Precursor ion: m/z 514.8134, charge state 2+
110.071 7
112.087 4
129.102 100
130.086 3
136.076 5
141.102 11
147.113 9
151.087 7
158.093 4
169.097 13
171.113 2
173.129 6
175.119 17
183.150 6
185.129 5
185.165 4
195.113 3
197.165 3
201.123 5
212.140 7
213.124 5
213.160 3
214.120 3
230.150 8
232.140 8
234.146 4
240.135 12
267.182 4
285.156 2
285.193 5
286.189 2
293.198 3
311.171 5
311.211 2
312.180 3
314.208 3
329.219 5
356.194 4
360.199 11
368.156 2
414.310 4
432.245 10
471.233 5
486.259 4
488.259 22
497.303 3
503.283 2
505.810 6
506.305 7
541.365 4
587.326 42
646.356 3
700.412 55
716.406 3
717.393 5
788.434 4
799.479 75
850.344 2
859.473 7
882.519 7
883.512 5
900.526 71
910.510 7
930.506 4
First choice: KTVLVQGQR [high]
Chemical formula: C44H81N15O13
Precursor mass error: -1.5 ppm
Cleavages seen: 7 of 8
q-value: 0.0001
Protein match: Large ribosomal subunit protein eL18 (RpL18, Q5UAS1)
Position in protein: 135-143
Taxon: Bombyx mori
Precursor neutral mass: 1027.612 Da
Fragment annotation:
175.119  y_1
360.199  y_3
488.259  y_4
587.326  y_5
700.412  y_6
799.479  y_7
900.526  y_8
230.150  b_2
329.219  b_3
158.093  y_1-NH3
471.233  y_4-NH3
882.519  y_8-H2O
212.140  b_2-H2O
213.124  b_2-NH3
311.211  b_3-H2O
505.810  p-H2O++
506.305  p-NH3++
173.129  internal TV-CO
185.165  internal VL-CO
201.123  internal TV
213.160  internal VL
285.156  internal VQG
314.208  internal TVL
112.087  imm R-NH3

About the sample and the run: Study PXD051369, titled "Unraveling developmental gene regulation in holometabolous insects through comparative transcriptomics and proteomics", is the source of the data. Taxonomy: Bombyx mori. Recorded for this sample: material: whole animal; time: egg, freshly laid (white); stage: egg. Proteolytic enzyme: trypsin. Spectra were acquired by HCD fragmentation; the instrument was Orbitrap Exploris 480.